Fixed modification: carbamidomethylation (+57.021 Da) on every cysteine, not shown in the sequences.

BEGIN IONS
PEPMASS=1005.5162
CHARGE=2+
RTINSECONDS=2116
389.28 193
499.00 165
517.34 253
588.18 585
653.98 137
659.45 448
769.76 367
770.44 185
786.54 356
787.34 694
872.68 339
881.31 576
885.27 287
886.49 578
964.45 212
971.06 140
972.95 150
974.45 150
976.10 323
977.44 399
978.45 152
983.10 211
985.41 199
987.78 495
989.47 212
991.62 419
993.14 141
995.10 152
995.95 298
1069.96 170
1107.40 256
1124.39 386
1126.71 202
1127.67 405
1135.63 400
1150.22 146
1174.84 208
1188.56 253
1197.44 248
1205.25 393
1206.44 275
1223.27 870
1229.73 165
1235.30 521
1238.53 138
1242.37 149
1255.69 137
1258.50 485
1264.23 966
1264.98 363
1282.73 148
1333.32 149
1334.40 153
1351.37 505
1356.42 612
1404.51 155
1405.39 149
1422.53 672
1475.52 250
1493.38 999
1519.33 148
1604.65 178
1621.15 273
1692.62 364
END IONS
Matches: {"TFQNYTQQLVQAAQAGNK": "99%"}
Molecular formula: C87H136N26O29
Monoisotopic mass: 2008.9967 Da
Explained intensity: 48%
Bond coverage: 11 of 17
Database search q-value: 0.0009
From protein: Lipoprotein, FMN-binding protein (lp_1070, F9UMN8)
Precursor neutral mass: 2009.018 Da
Residues the ladder does not order: T1-F2, Q3-Y5, Q8-L9, G16-K18
Peak annotations: 389.28 (y4), 499.00 (y5-H2O), 517.34 (y5), 588.18 (y6), 653.98 (b5), 659.45 (y7), 787.34 (y8), 881.31 (y16++), 886.49 (y9), 993.14 (b8-H2O), 1107.40 (b9-NH3), 1124.39 (b9), 1127.67 (y11), 1223.27 (b10), 1238.53 (y12-NH3), 1255.69 (y12), 1334.40 (b11-NH3), 1351.37 (b11), 1356.42 (y13), 1404.51 (b12-H2O), 1405.39 (b12-H2O iso1), 1422.53 (b12), 1475.52 (b13-H2O), 1493.38 (b13), 1604.65 (b14-NH3), 1692.62 (b15)

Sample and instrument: Sample from Lactiplantibacillus plantarum WCFS1. Sample conditions: strain: WCFS1; material: culture supernatant proteins; medium: chemically defined medium; extract: TCA precipitation, SDS-PAGE gel slices; genotype: lgt deletion mutant; fraction: gel slice 5. Enzyme used for proteolysis: trypsin. Instrument: LTQ Orbitrap; fragmentation: CID. Fragments were measured at unit resolution, so match them within 0.5 m/z.